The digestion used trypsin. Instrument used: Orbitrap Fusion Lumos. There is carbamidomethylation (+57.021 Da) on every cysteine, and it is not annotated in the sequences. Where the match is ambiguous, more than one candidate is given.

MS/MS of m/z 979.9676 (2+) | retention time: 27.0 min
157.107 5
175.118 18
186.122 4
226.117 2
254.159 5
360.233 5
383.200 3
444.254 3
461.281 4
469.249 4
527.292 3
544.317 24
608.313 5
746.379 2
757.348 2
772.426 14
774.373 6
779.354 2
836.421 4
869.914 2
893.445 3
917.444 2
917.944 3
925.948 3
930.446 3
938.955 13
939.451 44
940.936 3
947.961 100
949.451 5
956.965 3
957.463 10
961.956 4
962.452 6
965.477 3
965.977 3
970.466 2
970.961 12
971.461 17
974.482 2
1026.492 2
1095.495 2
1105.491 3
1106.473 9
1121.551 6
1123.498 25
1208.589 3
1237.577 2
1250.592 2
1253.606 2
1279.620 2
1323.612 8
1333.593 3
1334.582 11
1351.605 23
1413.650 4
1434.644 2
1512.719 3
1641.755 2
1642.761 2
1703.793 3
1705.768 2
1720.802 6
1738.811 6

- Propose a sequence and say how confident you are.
  RPEVYEFSDIDM(ox)TGKR (probable, 90%)

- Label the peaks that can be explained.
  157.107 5 y1-18
175.118 18 y1
186.122 4 none
226.117 2 none
254.159 5 b2
360.233 5 y3
383.200 3 b3
444.254 3 y4-17
461.281 4 y4
469.249 4 none
527.292 3 none
544.317 24 y5-64
608.313 5 y5
746.379 2 a6
757.348 2 b6-17
772.426 14 y7-64
774.373 6 b6
779.354 2 none
836.421 4 y7
869.914 2 none
893.445 3 none
917.444 2 none
917.944 3 none
925.948 3 none
930.446 3 none
938.955 13 none
939.451 44 none
940.936 3 none
947.961 100 parent-64(2+)
949.451 5 none
956.965 3 none
957.463 10 none
961.956 4 none
962.452 6 none
965.477 3 none
965.977 3 none
970.466 2 none
970.961 12 parent-18(2+)
971.461 17 parent-18(2+) isotope
974.482 2 y9-64
1026.492 2 none
1095.495 2 a9
1105.491 3 b9-18
1106.473 9 b9-17
1121.551 6 y10-64
1123.498 25 b9
1208.589 3 none
1237.577 2 none
1250.592 2 y11-64
1253.606 2 none
1279.620 2 none
1323.612 8 a11
1333.593 3 b11-18
1334.582 11 b11-17
1351.605 23 b11
1413.650 4 y12-64
1434.644 2 b12-64
1512.719 3 y13-64
1641.755 2 y14-64
1642.761 2 y14-64 isotope
1703.793 3 none
1705.768 2 y14
1720.802 6 b15-64
1738.811 6 y15-64

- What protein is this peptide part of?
  Asparagine synthetase B (Fjoh_0035, A5FNZ7), residues 278 to 293.

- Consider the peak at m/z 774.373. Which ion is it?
  m/z 774.373 is labelled b6, which refers to the first 6 residues (RPEVYE), charge 1+.